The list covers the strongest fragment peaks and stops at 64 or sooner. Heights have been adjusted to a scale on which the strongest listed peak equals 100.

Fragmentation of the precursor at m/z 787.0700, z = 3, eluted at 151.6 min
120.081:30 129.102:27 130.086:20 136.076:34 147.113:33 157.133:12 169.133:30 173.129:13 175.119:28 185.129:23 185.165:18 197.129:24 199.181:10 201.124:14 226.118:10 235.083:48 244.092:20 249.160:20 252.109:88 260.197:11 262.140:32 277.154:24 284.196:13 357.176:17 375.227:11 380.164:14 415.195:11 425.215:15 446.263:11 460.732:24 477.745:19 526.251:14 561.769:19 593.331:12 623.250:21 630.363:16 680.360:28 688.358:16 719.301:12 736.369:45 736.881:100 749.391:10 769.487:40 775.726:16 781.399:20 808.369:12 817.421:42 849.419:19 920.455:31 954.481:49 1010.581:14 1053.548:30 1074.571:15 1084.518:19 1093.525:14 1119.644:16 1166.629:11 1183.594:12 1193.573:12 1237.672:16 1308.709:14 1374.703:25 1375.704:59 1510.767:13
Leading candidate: NHQNEIIAMAALVHHSFALDK
Confidence in the match: near certain, 99%
Precursor mass error: -0.9 ppm; Share of listed intensity explained: 55%; Backbone bonds with an ion: 17 of 20; Protein match: DNA polymerase alpha catalytic subunit (POLA1, P09884); Location: 552-572; Protein's organism: Homo sapiens; Order taken from the database: N1-H2, N4-E5
Assigned peaks: 120.081 imm. F, 129.102 y1-H2O, 130.086 y1-NH3, 147.113 y1, 157.133 internal-IA-CO, 185.129 internal-IA, 235.083 b2-NH3, 244.092 internal-NE, 252.109 b2, 262.140 y2, 284.196 internal-ALV, 357.176 internal-NEI, 375.227 y3, 380.164 b3, 425.215 b7 2+, 446.263 y4, 460.732 b8 2+, 477.745 y8 2+, 526.251 b9 2+, 561.769 b10 2+, 593.331 y5, 623.250 b5, 680.360 y6, 719.301 b6-NH3, 781.399 prec-NH3 3+, 817.421 y7, 849.419 b7, 920.455 b8, 954.481 y8, 1053.548 y9, 1166.629 y10, 1193.573 b11, 1237.672 y11, 1308.709 y12, 1510.767 y14

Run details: The sample material stems from Homo sapiens. Experimental condition: run type: fraction series; strain: HEK293; material: cells; dose: 250 µg peptide; fraction: 05. Proteolytic enzyme: trypsin. Spectra were acquired by HCD fragmentation.